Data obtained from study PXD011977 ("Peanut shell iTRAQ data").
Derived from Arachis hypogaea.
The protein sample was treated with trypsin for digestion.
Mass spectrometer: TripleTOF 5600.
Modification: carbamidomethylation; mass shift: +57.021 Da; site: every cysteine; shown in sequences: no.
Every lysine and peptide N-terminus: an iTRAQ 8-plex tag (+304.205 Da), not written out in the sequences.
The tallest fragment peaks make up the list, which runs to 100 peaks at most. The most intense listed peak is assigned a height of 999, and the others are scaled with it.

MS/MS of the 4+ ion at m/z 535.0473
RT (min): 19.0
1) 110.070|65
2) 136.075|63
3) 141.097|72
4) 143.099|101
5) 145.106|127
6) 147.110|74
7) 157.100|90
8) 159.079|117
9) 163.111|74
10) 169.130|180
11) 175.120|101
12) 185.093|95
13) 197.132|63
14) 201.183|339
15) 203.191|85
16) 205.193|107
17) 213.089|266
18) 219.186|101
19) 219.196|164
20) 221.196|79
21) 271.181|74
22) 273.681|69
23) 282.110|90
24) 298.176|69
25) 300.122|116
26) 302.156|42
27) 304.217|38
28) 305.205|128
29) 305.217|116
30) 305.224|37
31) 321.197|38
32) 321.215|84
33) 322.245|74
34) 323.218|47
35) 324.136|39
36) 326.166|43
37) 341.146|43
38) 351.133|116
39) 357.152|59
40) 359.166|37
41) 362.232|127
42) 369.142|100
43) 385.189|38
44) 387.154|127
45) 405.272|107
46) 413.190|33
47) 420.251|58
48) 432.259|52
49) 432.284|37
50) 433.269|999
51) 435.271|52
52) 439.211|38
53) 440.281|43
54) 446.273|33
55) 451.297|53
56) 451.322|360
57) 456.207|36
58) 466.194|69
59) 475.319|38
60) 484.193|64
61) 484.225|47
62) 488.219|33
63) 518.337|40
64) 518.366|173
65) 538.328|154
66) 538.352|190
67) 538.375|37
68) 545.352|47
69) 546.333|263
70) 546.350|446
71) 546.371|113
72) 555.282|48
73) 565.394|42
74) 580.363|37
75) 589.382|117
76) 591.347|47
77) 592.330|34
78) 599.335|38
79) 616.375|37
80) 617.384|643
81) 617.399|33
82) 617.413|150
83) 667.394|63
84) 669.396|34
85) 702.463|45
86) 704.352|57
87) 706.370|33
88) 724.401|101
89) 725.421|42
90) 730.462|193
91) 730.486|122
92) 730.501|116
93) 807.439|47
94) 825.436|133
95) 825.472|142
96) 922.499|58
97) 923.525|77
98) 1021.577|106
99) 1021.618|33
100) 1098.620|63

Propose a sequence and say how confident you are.
QLALPDSSPVTGESK - high, 99%

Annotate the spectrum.
b1 (433.269) | b2 (546.350) | y1 (451.322) | y2 (538.352) | a2 (518.366) | y5 (825.472) | internal PDSS (387.154) | b4 (730.486) | a3 (589.382) | internal PDS (300.122) | tag ion (305.217) | a1 (405.272) | y7 (1021.577) | y4 (724.401) | internal PDS-H2O (282.110) | internal PVT (298.176) | y3 (667.394) | b8-H2O (1098.620) | y11(2+) (704.352) | y5-H2O (807.439) | internal LPD (326.166) | b3 (617.399)

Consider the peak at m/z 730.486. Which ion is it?
m/z 730.486 is assigned as b4, that is, the first 4 residues (QLAL), charge 1+.

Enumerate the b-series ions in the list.
b1, b2, b3 and b4.

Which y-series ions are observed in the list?
y1, y2, y3, y4, y5, y7 and y11.